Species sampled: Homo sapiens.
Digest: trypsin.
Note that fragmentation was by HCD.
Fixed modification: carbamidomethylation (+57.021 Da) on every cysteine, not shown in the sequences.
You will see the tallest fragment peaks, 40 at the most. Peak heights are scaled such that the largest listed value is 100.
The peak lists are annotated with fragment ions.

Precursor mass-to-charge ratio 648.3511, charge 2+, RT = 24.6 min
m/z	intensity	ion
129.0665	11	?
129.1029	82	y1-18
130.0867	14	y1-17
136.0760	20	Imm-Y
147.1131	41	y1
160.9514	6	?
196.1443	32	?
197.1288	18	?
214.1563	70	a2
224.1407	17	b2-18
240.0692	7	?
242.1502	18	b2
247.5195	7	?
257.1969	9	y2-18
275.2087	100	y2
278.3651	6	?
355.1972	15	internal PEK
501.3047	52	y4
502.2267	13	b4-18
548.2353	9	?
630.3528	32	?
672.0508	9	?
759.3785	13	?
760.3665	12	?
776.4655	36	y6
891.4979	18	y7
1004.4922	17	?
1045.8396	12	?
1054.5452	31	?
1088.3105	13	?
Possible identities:
* QIYDKFPEKK, fairly high
PTMs: none | Share of listed intensity explained: 68% | Backbone bonds with an ion: 6 of 9